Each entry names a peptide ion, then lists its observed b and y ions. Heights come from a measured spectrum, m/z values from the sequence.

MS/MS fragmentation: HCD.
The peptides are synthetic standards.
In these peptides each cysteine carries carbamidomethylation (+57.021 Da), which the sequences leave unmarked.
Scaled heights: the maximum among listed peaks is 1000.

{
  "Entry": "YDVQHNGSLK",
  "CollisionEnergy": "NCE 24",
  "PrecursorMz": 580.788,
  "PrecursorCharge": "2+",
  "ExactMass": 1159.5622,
  "peaks": [[147.11,177,"y1"],[279.10,353,"b2"],[378.17,177,"b3"],[392.21,59,"y7^2+"],[404.25,59,"y4"],[441.74,1000,"y8^2+"],[499.26,353,"y9^2+"],[506.22,118,"b4"],[518.29,177,"y5"],[643.28,118,"b5"],[655.35,529,"y6"],[783.41,353,"y7"],[882.48,235,"y8"],[901.38,59,"b8"],[1014.46,177,"b9"]]
}

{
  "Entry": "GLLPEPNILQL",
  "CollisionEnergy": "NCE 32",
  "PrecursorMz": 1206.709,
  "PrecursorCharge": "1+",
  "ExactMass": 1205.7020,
  "peaks": [[171.11,79,"b2"],[260.16,211,"y2"],[284.20,263,"b3"],[373.24,132,"y3"],[381.25,79,"b4"],[510.29,105,"b5"],[697.42,1000,"y6"],[721.39,211,"b7"],[834.47,263,"b8"],[923.52,553,"y8"],[947.56,79,"b9"],[1036.60,105,"y9"]]
}

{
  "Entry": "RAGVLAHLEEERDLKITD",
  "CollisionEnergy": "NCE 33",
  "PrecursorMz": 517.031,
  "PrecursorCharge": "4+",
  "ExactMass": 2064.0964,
  "peaks": [[134.04,630,"y1"],[235.09,700,"y2"],[285.17,40,"b3"],[348.18,40,"y3"],[353.21,640,"b7^2+"],[384.24,400,"b4"],[409.75,160,"b8^2+"],[430.75,20,"y7^2+"],[454.58,30,"b12^3+"],[474.27,220,"b9^2+"],[476.27,50,"y4"],[492.92,200,"b13^3+"],[495.27,280,"y8^2+"],[497.32,350,"b5"],[499.92,380,"y12^3+"],[523.60,60,"y13^3+"],[530.62,160,"b14^3+"],[538.80,230,"b10^2+"],[559.79,30,"y9^2+"],[568.36,1000,"b6"],[573.32,960,"b15^3+"],[589.36,40,"y5"],[603.32,50,"b11^2+"],[611.01,310,"b16^3+"],[624.31,210,"y10^2+"],[644.69,40,"b17^3+"],[680.85,400,"y11^2+"],[681.37,220,"b12^2+"],[705.42,100,"b7"],[738.88,100,"b13^2+"],[749.38,220,"y12^2+"],[784.90,60,"y13^2+"],[795.42,100,"b14^2+"],[859.47,260,"b15^2+"],[860.48,90,"y7"]]
}

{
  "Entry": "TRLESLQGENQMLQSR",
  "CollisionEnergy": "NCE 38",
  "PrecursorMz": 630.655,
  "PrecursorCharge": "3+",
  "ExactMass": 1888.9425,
  "peaks": [[175.12,350,"y1"],[258.16,110,"b2"],[262.15,380,"y2"],[371.24,30,"b3"],[390.21,570,"y3"],[500.28,360,"b4"],[503.29,1000,"y4"],[587.31,820,"b5"],[628.82,40,"b11^2+"],[634.33,900,"y5"],[700.40,730,"b6"],[762.39,320,"y6"],[828.46,400,"b7"],[876.44,490,"y7"],[885.48,350,"b8"],[1005.48,70,"y8"],[1014.52,250,"b9"],[1062.50,310,"y9"],[1128.56,100,"b10"]]
}

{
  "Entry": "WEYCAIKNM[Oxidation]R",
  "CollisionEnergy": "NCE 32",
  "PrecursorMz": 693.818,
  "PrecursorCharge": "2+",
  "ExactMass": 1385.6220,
  "peaks": [[175.12,110,"y1"],[316.13,1000,"b2"],[322.15,20,"y2"],[374.71,30,"y6^2+"],[436.20,280,"y3"],[454.73,170,"y7^2+"],[479.19,180,"b3"],[536.26,820,"y8^2+"],[564.29,420,"y4"],[600.78,270,"y9^2+"],[677.38,300,"y5"],[710.26,80,"b5"],[748.41,430,"y6"],[823.34,70,"b6"],[908.44,440,"y7"],[1071.51,550,"y8"],[1200.55,120,"y9"],[1212.52,20,"b9"]]
}

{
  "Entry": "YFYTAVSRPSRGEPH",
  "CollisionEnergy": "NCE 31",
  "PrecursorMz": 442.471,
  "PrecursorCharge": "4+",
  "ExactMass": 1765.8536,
  "peaks": [[156.08,270,"y1"],[253.13,170,"y2"],[311.14,100,"b2"],[390.19,20,"y7^2+"],[398.21,50,"y11^3+"],[431.89,150,"y12^3+"],[468.24,10,"y8^2+"],[486.25,230,"y13^3+"],[511.76,70,"y9^2+"],[535.27,30,"y14^3+"],[561.29,150,"y10^2+"],[596.81,630,"y11^2+"],[647.34,1000,"y12^2+"],[728.87,160,"y13^2+"],[779.38,40,"y7"]]
}

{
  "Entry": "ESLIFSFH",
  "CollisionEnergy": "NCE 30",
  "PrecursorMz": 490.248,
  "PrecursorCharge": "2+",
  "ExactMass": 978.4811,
  "peaks": [[156.08,640,"y1"],[217.08,90,"b2"],[303.15,270,"y2"],[325.67,30,"y5^2+"],[330.17,80,"b3"],[390.18,360,"y3"],[537.25,1000,"y4"],[650.33,360,"y5"],[763.41,90,"y6"],[850.45,30,"y7"]]
}

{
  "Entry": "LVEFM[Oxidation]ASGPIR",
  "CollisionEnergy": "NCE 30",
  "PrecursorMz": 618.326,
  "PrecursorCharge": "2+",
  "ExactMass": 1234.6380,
  "peaks": [[175.12,210,"y1"],[213.16,810,"b2"],[342.20,370,"b3"],[374.19,120,"y7^2+"],[385.26,120,"y3"],[442.28,510,"y4"],[447.73,230,"y8^2+"],[489.27,70,"b4"],[512.25,50,"y9^2+"],[529.31,680,"y5"],[561.78,80,"y10^2+"],[600.35,1000,"y6"],[636.31,20,"b5"],[707.34,10,"b6"],[747.38,550,"y7"],[894.45,610,"y8"],[1023.49,910,"y9"],[1122.56,60,"y10"]]
}

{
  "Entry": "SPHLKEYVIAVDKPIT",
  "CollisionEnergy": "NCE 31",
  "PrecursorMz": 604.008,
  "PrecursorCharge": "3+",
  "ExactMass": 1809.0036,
  "peaks": [[120.07,240,"y1"],[185.09,140,"b2"],[233.15,30,"y2"],[322.15,120,"b3"],[330.20,520,"y3"],[336.70,40,"y6^2+"],[346.69,20,"b6^2+"],[372.22,320,"y7^2+"],[428.22,50,"b7^2+"],[428.76,240,"y8^2+"],[435.24,160,"b4"],[458.30,180,"y4"],[477.76,560,"b8^2+"],[534.30,220,"b9^2+"],[563.33,80,"b5"],[569.82,140,"b10^2+"],[573.32,470,"y5"],[619.35,10,"b11^2+"],[672.39,600,"y6"],[676.86,20,"b12^2+"],[688.40,10,"y12^2+"],[692.37,70,"b6"],[740.91,10,"b13^2+"],[743.43,1000,"y7"],[789.44,30,"b14^2+"],[813.47,50,"y14^2+"],[845.98,20,"b15^2+"],[855.44,220,"b7"],[856.51,310,"y8"],[954.50,450,"b8"],[1067.59,60,"b9"],[1138.63,40,"b10"],[1237.69,10,"b11"]]
}

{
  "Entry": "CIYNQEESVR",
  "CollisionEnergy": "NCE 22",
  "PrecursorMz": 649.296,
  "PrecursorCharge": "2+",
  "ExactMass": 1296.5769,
  "peaks": [[175.12,90,"y1"],[274.12,630,"b2"],[274.19,30,"y2"],[361.22,120,"y3"],[437.19,160,"b3"],[490.26,100,"y4"],[512.74,90,"y8^2+"],[551.23,60,"b4"],[569.28,20,"y9^2+"],[619.30,170,"y5"],[679.29,70,"b5"],[747.36,140,"y6"],[808.33,30,"b6"],[861.41,350,"y7"],[937.37,30,"b7"],[1024.47,1000,"y8"],[1137.55,20,"y9"]]
}